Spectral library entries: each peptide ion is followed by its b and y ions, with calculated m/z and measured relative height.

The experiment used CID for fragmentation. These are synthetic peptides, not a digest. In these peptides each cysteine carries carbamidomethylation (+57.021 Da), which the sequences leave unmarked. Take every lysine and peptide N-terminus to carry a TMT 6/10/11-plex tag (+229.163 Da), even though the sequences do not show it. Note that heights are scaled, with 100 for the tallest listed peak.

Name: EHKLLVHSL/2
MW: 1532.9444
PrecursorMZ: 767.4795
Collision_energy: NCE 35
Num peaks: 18
356.193 14 y3
359.213 7 b1
455.261 3 y4
483.810 11 b4 2+
496.272 4 b2
540.352 39 b5 2+
568.345 4 y5
588.377 4 y8 2+
589.887 73 b6 2+
658.416 100 b7 2+
681.429 5 y6
701.932 55 b8 2+
853.530 7 b3
966.614 9 b4
1038.687 4 y7
1079.698 22 b5
1175.746 8 y8
1178.766 41 b6

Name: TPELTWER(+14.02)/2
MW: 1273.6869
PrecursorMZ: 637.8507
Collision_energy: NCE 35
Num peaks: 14
189.135 8 y1
303.156 15 y4 2+
331.218 44 b1
472.745 5 y7 2+
504.257 4 y3
557.313 26 b3
605.304 6 y4
670.397 9 b4
718.388 23 y5
771.445 19 b5
847.431 2 y6
944.484 100 y7
957.524 10 b6
1086.567 38 b7

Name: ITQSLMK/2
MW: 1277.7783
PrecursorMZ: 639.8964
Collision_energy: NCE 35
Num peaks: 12
343.254 45 b1
376.276 31 y1
444.302 17 b2
507.316 35 y2
572.361 26 b3
620.400 28 y3
659.393 18 b4
707.432 44 y4
772.477 24 b5
835.491 22 y5
903.517 24 b6
936.539 100 y6

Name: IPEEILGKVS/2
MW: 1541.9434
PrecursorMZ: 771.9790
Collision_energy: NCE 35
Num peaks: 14
343.254 28 b1
440.307 3 b2
569.350 5 b3
600.855 6 y9 2+
619.398 1 y4
669.924 2 b8 2+
698.392 5 b4
719.458 3 b9 2+
732.482 8 y5
811.476 3 b5
845.566 8 y6
974.608 8 y7
1103.651 2 y8
1200.704 100 y9

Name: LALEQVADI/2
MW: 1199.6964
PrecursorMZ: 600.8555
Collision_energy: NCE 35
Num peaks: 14
247.129 50 y2
318.166 27 y3
343.254 13 b1
414.291 23 b2
417.234 30 y4
527.375 53 b3
545.293 73 y5
656.418 33 b4
674.336 10 y6
784.477 83 b5
858.457 7 y8
883.545 83 b6
954.582 100 b7
1069.609 63 b8

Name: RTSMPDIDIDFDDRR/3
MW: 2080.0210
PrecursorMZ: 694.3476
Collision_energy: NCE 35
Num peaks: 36
223.627 7 y3 2+
287.679 2 b3 2+
331.220 21 y2
353.199 1 b4 2+
354.675 31 y5 2+
386.271 4 b1
401.726 2 b5 2+
412.188 4 y6 2+
446.247 4 y3
459.239 40 b6 2+
468.730 44 y7 2+
515.781 4 b7 2+
526.244 3 y8 2+
561.274 1 y4
573.295 51 b8 2+
574.351 21 b3
582.786 53 y9 2+
629.837 11 b9 2+
640.299 1 y10 2+
687.350 8 b10 2+
705.392 4 b4
708.342 2 y5
760.884 3 b11 2+
797.862 2 y13 2+
818.398 35 b12 2+
848.386 5 y14 2+
875.911 100 b13 2+
917.471 43 b6
936.453 4 y7
953.962 32 b14 2+
1030.555 2 b7
1145.582 23 b8
1373.693 10 b10
1376.644 1 y11
1635.789 2 b12
1750.816 2 b13

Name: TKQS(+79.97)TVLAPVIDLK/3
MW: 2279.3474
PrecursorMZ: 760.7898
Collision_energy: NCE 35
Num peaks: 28
344.742 2 b2 2+
376.276 14 y1
408.771 4 b3 2+
457.300 11 y6 2+
489.360 32 y2
492.270 4 b4 2+
542.794 2 b5 2+
592.328 11 b6 2+
604.387 19 y3
648.870 31 b7 2+
649.418 19 y10 2+
684.389 70 b8 2+
688.476 4 b2
717.471 26 y4
732.915 16 b9 2+
782.449 9 b10 2+
816.539 6 y5
838.991 6 b11 2+
896.505 19 b12 2+
913.592 100 y6
953.047 2 b13 2+
983.533 1 b4
984.629 26 y7
1097.713 19 y8
1196.782 2 y9
1296.733 2 b7
1297.829 6 y10
1367.770 5 b8

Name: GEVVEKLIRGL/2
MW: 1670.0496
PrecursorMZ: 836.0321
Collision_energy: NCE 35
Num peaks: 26
287.192 4 b1
345.224 7 y3
416.234 29 b2
458.309 6 y4
464.829 9 y6 2+
515.303 21 b3
529.350 2 y7 2+
550.839 8 b6 2+
571.393 10 y5
578.884 3 y8 2+
607.381 23 b7 2+
614.371 17 b4
628.419 21 y9 2+
663.924 35 b8 2+
692.940 4 y10 2+
741.974 100 b9 2+
743.414 41 b5
770.485 14 b10 2+
928.651 46 y6
1057.693 19 y7
1100.672 10 b6
1156.761 23 y8
1213.756 10 b7
1255.830 21 y9
1326.840 9 b8
1384.873 5 y10

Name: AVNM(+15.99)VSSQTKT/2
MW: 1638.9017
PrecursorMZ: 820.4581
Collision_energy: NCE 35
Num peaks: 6
400.276 20 b2
760.422 100 b5
793.462 20 y5
847.455 20 b6
880.494 40 y6
979.562 20 y7